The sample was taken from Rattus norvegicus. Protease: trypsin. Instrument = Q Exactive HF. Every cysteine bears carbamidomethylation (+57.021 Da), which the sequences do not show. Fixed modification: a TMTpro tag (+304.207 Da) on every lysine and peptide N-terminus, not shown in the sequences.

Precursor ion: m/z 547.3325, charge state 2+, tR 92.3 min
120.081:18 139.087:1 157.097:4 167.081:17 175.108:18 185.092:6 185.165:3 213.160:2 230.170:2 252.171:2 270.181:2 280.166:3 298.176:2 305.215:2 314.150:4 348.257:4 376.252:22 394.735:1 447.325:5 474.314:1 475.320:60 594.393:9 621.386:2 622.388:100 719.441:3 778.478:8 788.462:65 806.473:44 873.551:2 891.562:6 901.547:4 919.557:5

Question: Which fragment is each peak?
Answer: {"y2": 175.108, "b1": 376.252, "b2": 475.320, "b3": 622.388, "b4": 719.441, "b5": 806.473, "b6": 919.557, "y2-H2O": 157.097, "y3-H2O": 270.181, "b5-H2O": 788.462, "b6-H2O": 901.547, "a1": 348.257, "a2": 447.325, "a3": 594.393, "a5": 778.478, "a6": 891.562, "internal PS-H2O": 167.081, "internal PS": 185.092, "internal IV-CO": 185.165, "internal IV": 213.160, "internal PSI-H2O": 280.166, "internal PSI": 298.176, "F immonium": 120.081, "cleaved tag": 305.215}

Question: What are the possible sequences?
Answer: AVFPSIVG
Certainty: 99%

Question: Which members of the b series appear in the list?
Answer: b1, b2, b3, b4, b5 and b6.

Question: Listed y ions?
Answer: y2.

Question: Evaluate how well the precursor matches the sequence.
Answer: Against the calculated m/z of 547.3325, the error is +0.1 ppm.